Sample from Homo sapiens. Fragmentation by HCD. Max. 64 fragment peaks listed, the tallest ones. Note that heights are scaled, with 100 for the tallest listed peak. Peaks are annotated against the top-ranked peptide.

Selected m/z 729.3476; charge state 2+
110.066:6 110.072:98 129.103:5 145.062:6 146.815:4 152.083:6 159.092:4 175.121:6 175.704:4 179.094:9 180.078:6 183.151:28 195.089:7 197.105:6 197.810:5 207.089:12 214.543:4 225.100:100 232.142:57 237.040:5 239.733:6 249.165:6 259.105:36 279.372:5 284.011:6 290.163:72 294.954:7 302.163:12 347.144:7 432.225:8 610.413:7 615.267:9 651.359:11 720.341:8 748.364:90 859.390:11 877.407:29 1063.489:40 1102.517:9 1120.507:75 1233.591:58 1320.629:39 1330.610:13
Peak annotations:
| m/z | ion |
|---|---|
| 175.121 | y1 +R |
| 232.142 | y2 +G |
| 432.225 | y4 +AE |
| 748.364 | y8 |
| 877.407 | y9 +E |
| 1063.489 | y10 +W |
| 1120.507 | y11 +G |
| 1233.591 | y12 +L |
| 1320.629 | y13 +S |
| 225.100 | b2 +HS |
| 859.390 | y9-H2O |
| 207.089 | b2-H2O |
| 197.105 | a2 |
| 720.341 | precursor-H2O^2+ |
| 110.072 | imm H |
| 159.092 | imm W |
Best match: HSLGWEGGTTAEGR
Reliability: 99%
Modifications: none
Molecular formula: C61H92N20O22
Calculated mass: 1456.6695 Da
Backbone bonds with an ion: 9 of 13
Protein match: Coiled-coil domain-containing protein 107 (CCDC107, Q8WV48)
Precursor neutral mass: 1456.681 Da
Stretches of unproven order: G7-T10, A11-E12